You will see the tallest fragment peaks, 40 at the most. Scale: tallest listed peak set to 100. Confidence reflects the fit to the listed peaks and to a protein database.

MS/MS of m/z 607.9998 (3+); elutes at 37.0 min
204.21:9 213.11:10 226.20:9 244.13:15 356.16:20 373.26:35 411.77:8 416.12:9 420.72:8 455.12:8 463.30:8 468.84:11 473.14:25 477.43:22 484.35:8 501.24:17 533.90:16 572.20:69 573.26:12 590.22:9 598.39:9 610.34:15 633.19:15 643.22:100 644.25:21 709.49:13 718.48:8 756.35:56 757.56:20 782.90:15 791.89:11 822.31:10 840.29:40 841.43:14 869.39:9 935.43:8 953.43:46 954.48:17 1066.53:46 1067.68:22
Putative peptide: EIDRNPDLLIAAQPTR 90%
Molecular formula: C78H132N24O26; Bonds covered: 7 of 15; Protein match: Guanosine import ATP-binding protein NupO (nupO, O05253); Observed mass: 1820.978 Da; Order taken from the database: E1-D7, P14-R16
Assignments:
y3 373.26
y4 501.24
y5 572.20
y6 643.22
y7 756.35
y8 869.39
b7 840.29
b7^2 420.72
b8 953.43
b8^2 477.43
b9 1066.53
b9^2 533.90
b10^2 590.22
y3-NH3 356.16
b7-H2O 822.31
b8-H2O 935.43
y5 iso1 573.26
y6 iso1 644.25
b7 iso1 841.43
b8 iso1 954.48
b9 iso1 1067.68

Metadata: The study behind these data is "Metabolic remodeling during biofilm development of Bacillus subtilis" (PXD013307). Sample source (organism): Bacillus subtilis subsp. subtilis NCIB 3610 = ATCC 6051 = DSM 10. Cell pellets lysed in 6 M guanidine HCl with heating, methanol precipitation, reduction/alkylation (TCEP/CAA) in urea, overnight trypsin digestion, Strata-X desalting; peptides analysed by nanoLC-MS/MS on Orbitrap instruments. Sample conditions: strain: NCIB 3610; material: pellicle biofilm cells; time: 28 h. The protease used was trypsin. Ion dissociation was performed by HCD. Fragments were measured at unit resolution, so match them within 0.5 m/z.